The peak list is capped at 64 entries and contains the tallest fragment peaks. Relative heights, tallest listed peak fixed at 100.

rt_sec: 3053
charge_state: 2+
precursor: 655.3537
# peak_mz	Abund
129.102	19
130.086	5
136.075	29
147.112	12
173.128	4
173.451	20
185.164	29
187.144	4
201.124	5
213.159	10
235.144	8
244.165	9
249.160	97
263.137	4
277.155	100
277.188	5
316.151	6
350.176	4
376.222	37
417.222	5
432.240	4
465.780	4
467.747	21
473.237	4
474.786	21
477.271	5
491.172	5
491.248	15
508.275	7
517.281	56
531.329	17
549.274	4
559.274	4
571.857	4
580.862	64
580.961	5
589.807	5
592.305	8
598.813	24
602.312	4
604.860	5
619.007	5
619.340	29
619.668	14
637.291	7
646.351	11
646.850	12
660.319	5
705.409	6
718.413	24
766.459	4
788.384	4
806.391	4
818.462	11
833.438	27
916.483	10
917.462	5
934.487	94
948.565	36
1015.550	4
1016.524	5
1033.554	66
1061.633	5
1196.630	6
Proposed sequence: LYVTDVKDTQK, 0.99
Modified residues: none
Intensity explained: 71%
Bonds covered: 9 of 10
Order not shown by the fragments: T9-Q10
Identified fragments:
y1-H2O+ 129.102
y1-NH3+ 130.086
immonium Y 136.075
y1+ 147.112
internal VT-CO 173.128
internal VT 201.124
internal YV-CO 235.144
a2+ 249.160
internal YV 263.137
b2+ 277.155
internal VTD 316.151
b3+ 376.222
y7++ 417.222
b8++ 467.747
y4-H2O+ 473.237
b4+ 477.271
y4+ 491.248
y9-H2O++ 508.275
y9++ 517.281
y10-H2O++ 589.807
b5+ 592.305
y10++ 598.813
y5-NH3+ 602.312
y5+ 619.340
prec-H2O++ 646.351
prec-NH3++ 646.850
y6+ 718.413
y7+ 833.438
b8-H2O+ 916.483
b8-NH3+ 917.462
b8+ 934.487
y9-H2O+ 1015.550
y9-NH3+ 1016.524
y9+ 1033.554
y10+ 1196.630

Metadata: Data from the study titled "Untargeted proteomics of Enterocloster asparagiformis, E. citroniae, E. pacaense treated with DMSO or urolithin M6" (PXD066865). Sample details: material: cell lysate; treatment: vehicle (DMSO); time: 4 h. The peptides come from proteins digested with trypsin. Mass spectrometer: Orbitrap Fusion.